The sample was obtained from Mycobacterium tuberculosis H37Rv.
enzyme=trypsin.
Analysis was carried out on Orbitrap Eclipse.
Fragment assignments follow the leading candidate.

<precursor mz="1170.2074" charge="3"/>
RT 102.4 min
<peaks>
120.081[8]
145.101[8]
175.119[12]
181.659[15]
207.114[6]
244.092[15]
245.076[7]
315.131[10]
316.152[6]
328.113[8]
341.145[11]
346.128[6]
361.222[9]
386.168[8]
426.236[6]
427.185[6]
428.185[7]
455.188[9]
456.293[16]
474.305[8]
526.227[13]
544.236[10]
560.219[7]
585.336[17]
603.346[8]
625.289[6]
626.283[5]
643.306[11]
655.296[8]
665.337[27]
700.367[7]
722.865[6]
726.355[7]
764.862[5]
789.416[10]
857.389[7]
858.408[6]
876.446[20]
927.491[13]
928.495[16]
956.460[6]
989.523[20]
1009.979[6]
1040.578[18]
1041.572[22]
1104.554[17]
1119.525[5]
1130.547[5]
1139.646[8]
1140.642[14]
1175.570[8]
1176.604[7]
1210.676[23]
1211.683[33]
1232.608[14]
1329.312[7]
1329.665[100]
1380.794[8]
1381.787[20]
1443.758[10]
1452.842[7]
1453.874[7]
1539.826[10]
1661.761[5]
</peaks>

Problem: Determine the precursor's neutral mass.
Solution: M = (m/z − 1.00728) × 3 = 3507.600 Da.

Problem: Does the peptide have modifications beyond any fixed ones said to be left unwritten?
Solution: No reportable modification.

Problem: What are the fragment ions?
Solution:
y13 1329.665
y13²⁺ 665.337
y8 876.446
y9 989.523
y5-H2O 585.336
y10 1104.554
y4-H2O 456.293
b2 244.092
y12 1232.608
b6-H2O 526.227
y1 175.119
PGAD internal 341.145
b7 643.306
b3 315.131
b6 544.236
y7 789.416
b5-H2O 455.188
y3 361.222
y11 1175.570
b4 386.168
y5 603.346
y4 474.305
F immonium 120.081
b9 857.389
DLS internal 316.152
b7-H2O 625.289
b10 956.460
b7-NH3 626.283

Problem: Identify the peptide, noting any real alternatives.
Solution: NEAASAVVDVDESESAESFELPGADLSGEELSVR
Probability: 99%
Likely interfering peptide: DETVDLQSAGIAVIQVDEPALR [z=2] - b2 245.076, b5 560.219, y6 700.367, y8 927.491, y9 1040.578, y10 1139.646, y11 1210.676, y13 1380.794